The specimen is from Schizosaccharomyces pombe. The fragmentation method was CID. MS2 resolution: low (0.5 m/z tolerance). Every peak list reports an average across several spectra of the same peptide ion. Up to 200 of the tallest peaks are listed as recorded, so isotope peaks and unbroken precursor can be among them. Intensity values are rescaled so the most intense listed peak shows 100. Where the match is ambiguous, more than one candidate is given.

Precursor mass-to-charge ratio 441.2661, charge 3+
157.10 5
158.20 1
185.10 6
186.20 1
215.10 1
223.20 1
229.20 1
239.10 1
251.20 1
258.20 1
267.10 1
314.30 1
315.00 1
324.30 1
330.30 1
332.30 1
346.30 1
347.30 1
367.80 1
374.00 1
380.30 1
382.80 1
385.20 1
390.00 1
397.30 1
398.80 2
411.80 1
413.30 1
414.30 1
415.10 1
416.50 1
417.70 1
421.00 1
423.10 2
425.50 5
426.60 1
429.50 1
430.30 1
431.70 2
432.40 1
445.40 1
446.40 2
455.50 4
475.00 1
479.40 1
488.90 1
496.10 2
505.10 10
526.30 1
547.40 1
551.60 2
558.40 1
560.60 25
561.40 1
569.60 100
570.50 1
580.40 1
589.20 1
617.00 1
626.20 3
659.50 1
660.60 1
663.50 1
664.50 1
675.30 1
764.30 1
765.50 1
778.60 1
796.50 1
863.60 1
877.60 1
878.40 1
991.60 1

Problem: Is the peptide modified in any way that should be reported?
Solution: No, none to report.

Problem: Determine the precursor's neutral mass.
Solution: It comes to 1320.776 Da, via (m/z − 1.00728) × 3.

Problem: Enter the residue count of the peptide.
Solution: The peptide is 12 residues long.

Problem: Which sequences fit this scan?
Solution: ALEVLHTLVAQK, very high, 99%

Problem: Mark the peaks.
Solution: 455.50 = y8(2+), 505.10 = y9(2+), 569.60 = y10(2+), 626.20 = y11(2+), 185.10 = b2, 560.60 = y10-H2O(2+), 157.10 = a2